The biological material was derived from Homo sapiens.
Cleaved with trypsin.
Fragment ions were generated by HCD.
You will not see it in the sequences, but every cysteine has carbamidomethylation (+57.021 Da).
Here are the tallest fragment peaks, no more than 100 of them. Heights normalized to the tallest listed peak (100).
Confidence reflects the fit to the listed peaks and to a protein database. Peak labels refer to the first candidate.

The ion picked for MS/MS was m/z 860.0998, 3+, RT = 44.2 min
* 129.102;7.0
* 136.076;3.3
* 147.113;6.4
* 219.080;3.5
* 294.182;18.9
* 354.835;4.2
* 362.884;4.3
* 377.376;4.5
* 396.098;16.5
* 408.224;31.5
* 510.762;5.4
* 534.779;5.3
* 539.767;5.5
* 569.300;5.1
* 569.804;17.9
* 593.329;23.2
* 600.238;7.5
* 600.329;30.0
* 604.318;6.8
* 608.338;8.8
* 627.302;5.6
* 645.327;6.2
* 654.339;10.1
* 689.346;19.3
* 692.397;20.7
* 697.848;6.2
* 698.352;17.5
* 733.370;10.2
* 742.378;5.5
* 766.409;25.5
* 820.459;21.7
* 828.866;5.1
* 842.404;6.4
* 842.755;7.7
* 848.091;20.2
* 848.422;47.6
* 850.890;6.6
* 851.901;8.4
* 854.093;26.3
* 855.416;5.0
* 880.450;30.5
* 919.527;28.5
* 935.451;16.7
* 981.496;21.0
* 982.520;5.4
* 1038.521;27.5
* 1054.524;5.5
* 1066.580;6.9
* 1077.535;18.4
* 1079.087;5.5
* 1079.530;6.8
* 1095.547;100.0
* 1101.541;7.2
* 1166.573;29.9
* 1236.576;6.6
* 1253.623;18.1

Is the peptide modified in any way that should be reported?
Yes, it carries oxidation on M9.

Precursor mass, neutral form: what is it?
Neutral mass = 3 × (m/z − 1.00728) = 2577.278 Da.

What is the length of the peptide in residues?
25 residues in total.

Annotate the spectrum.
147.113  y1
294.182  y2
408.224  y3
608.338  y5
766.409  y7
880.450  y8
981.496  y9
1038.521  y10
1095.547  y11
1166.573  y12
1253.623  y13
627.302  y13^2
593.329  b5
692.397  b6
820.459  b7
919.527  b8
569.300  b10^2
742.378  b14^2
935.451  b19^2
129.102  y1-H2O
510.762  y10-H2O^2
1077.535  y11-H2O
539.767  y11-NH3^2
1236.576  y13-NH3
654.339  b12-H2O^2
697.848  b13-H2O^2
698.352  b13-NH3^2
733.370  b14-H2O^2
854.093  prec-H2O^3
219.080  int. M[+15.9949]A
136.076  Imm-Y

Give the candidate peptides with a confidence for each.
1. KTSYIVQVM[+15.9949]ASTSAGGTNGTSINFK (confidence 99%)

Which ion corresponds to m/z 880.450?
m/z 880.450 is identified as y8, representing the last 8 residues (NGTSINFK), charge 1+.